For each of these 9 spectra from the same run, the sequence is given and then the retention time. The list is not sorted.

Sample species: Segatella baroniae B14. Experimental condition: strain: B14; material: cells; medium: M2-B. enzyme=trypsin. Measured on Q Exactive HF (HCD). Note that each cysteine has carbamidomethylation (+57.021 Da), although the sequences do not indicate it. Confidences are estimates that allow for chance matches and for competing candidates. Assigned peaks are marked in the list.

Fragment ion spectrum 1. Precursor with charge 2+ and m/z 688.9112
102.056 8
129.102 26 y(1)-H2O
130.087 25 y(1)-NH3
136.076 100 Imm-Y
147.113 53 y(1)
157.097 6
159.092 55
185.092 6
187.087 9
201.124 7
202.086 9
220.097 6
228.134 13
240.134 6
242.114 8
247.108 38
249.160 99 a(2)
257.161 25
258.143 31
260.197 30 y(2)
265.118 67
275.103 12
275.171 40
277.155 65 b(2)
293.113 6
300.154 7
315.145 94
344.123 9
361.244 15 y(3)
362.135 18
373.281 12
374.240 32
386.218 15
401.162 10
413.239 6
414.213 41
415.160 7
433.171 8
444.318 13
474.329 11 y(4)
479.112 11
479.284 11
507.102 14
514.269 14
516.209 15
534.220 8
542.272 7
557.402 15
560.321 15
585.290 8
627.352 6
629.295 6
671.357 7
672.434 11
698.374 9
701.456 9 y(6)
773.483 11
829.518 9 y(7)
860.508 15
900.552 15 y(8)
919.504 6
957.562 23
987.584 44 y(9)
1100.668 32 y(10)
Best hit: IYLSAQNLLTIK 99%
tR = 75.0 min

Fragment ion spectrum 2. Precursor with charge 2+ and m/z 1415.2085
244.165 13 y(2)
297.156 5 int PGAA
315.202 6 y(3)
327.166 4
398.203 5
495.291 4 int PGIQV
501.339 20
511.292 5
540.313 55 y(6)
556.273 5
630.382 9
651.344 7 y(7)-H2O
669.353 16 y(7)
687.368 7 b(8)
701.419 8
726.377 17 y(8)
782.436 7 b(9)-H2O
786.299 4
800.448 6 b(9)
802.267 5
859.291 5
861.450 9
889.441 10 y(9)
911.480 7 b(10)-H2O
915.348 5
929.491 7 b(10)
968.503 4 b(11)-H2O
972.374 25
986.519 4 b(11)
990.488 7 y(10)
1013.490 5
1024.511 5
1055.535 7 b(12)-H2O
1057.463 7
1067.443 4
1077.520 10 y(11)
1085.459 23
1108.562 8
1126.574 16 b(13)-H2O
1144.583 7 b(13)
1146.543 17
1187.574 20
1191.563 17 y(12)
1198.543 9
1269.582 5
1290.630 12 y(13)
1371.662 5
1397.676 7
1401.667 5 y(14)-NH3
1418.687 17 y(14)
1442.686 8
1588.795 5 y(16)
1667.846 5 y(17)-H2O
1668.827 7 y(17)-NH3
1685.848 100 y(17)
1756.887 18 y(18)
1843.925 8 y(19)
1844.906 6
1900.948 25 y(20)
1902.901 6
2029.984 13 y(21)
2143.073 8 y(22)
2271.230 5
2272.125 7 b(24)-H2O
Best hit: IGTSVTGALEGSAPGIQVNSTYGEPGAAPK 99%
tR = 64.5 min

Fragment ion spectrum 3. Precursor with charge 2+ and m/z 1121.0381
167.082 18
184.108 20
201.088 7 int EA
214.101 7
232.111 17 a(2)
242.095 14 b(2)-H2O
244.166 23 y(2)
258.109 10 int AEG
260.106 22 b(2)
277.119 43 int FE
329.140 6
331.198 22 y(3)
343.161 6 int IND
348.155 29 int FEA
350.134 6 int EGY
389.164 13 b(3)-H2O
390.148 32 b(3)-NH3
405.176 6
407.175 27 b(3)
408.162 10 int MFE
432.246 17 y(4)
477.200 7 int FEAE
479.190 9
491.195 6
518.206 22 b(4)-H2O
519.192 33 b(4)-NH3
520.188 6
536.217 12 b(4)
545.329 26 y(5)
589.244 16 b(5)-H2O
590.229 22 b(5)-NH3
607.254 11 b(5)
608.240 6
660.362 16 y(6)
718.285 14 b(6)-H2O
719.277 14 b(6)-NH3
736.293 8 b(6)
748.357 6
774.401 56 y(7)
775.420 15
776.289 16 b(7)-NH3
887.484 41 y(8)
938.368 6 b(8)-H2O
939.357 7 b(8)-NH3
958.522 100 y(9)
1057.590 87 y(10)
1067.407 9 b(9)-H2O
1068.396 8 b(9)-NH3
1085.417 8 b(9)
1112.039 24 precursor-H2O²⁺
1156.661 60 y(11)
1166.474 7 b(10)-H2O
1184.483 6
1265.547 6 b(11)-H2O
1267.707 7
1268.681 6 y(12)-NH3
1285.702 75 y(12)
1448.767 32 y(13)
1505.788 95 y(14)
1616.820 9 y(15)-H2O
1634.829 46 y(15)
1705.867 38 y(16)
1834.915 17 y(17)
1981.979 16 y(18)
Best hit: QMFEAEGYEVVAINDLTSPK 99%
tR = 78.5 min

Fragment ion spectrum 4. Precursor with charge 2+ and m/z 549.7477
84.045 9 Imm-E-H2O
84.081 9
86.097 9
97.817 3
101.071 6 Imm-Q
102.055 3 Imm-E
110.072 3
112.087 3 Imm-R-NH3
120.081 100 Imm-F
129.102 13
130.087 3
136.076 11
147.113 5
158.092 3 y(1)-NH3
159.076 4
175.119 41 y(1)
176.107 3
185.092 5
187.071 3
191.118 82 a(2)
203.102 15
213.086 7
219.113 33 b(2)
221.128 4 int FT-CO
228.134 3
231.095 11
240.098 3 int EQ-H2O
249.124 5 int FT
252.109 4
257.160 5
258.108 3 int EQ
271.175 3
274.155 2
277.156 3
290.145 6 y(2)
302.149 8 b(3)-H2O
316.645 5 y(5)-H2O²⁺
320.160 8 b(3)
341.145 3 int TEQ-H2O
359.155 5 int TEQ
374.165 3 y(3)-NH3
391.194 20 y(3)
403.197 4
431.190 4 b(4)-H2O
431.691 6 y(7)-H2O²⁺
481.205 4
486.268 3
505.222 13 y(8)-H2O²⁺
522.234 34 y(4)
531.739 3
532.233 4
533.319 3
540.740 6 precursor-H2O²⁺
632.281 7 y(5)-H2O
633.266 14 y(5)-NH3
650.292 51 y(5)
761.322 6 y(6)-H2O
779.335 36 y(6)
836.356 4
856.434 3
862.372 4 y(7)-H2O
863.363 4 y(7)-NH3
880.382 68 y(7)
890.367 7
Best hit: AFTEQMTDR 99%
tR = 39.6 min

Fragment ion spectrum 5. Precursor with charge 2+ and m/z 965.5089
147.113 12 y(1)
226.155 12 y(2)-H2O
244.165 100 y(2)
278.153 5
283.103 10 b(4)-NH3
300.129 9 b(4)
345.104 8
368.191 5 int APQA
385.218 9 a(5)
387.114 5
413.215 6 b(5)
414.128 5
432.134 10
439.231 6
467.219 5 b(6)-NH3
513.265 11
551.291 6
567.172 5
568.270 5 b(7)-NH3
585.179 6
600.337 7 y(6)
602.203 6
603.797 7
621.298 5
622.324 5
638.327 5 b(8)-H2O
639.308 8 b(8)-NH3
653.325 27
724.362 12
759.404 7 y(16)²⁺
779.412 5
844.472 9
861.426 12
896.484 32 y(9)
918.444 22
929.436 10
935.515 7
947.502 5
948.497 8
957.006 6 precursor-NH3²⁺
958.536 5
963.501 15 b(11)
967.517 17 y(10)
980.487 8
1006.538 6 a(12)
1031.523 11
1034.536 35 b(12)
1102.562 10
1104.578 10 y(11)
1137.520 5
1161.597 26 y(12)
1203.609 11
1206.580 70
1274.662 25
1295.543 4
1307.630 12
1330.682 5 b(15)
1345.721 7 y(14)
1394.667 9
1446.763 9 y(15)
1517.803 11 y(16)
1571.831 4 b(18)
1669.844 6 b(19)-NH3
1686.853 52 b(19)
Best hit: GNAGIATALGHAPQAGLADPK 98%
tR = 55.5 min

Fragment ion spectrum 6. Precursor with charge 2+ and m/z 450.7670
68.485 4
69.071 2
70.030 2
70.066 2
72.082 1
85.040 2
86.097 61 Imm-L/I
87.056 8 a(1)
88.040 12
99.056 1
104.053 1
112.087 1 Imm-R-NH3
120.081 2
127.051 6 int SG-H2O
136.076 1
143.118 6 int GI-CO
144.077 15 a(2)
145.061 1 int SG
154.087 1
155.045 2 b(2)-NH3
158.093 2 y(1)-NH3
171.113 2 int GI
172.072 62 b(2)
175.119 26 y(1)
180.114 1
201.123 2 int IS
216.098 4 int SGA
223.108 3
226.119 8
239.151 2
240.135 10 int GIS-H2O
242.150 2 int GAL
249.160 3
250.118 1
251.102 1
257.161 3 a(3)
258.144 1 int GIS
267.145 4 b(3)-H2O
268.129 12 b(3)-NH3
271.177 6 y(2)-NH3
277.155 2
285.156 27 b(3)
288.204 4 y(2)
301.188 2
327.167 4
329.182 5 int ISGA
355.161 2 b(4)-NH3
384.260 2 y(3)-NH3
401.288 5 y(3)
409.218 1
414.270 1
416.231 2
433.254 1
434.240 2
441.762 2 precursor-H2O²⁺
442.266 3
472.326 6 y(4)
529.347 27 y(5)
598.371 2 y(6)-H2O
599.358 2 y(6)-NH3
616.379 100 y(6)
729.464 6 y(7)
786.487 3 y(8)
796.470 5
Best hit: NGISGALLR 99%
tR = 51.9 min

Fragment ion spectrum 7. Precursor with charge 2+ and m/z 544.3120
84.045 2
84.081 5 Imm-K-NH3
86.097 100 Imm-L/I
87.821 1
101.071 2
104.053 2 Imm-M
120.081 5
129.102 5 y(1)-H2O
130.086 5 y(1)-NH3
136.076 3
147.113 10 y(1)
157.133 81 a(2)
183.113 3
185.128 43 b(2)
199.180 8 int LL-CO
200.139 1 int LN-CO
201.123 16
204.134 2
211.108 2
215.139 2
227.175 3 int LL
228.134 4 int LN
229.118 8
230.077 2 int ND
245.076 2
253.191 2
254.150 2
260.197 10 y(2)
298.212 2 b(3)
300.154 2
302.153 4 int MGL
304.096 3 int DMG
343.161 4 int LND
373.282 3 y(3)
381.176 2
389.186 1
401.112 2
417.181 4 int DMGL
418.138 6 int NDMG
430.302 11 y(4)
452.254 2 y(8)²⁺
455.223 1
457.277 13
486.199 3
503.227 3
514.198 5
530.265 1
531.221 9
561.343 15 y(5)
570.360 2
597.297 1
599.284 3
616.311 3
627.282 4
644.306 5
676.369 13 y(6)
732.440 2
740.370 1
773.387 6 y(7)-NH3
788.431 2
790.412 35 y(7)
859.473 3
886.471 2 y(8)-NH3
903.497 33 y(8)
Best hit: ALLNDMGLIK 99%
tR = 69.0 min

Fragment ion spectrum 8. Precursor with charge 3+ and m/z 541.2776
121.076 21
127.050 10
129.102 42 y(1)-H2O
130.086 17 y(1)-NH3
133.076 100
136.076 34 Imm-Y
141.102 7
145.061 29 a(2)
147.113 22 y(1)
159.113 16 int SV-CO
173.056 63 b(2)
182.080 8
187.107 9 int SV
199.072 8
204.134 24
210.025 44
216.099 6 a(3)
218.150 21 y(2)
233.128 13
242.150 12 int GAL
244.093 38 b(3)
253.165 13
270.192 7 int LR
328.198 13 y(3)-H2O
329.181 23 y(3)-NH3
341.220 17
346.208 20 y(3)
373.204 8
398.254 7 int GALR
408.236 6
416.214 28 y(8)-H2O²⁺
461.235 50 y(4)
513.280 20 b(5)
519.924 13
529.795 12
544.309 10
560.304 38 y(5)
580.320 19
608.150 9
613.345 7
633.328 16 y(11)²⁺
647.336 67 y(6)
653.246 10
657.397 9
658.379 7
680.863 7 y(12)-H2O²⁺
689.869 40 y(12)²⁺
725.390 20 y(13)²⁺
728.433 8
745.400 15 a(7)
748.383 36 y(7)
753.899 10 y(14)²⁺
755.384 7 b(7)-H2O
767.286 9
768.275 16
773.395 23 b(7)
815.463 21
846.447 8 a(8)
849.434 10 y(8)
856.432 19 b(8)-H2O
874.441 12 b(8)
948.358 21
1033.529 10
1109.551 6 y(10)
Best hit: DGALRPYTTSVDQAK 99%
tR = 43.3 min

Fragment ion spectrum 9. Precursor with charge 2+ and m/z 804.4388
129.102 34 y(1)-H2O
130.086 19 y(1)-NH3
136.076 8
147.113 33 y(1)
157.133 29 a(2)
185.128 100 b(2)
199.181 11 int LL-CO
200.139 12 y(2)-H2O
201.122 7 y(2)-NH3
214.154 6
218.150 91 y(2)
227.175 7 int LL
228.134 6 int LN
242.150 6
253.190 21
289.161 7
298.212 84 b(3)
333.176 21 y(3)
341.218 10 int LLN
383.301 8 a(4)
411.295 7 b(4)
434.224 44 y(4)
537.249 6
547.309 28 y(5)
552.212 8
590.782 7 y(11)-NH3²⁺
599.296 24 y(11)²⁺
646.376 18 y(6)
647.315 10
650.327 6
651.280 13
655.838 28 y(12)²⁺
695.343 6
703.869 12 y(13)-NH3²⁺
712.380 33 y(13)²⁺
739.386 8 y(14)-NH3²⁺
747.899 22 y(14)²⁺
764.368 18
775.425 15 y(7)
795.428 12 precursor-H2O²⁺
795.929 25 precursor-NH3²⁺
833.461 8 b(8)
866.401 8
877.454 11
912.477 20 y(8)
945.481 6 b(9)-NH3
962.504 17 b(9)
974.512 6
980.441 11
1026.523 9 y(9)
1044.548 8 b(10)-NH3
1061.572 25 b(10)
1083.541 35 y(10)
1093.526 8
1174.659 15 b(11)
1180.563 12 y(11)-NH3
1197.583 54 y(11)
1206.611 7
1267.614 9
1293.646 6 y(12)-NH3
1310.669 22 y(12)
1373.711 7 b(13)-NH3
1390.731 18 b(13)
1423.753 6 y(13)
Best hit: IALLNGNHEVITDAK 99%
tR = 54.4 min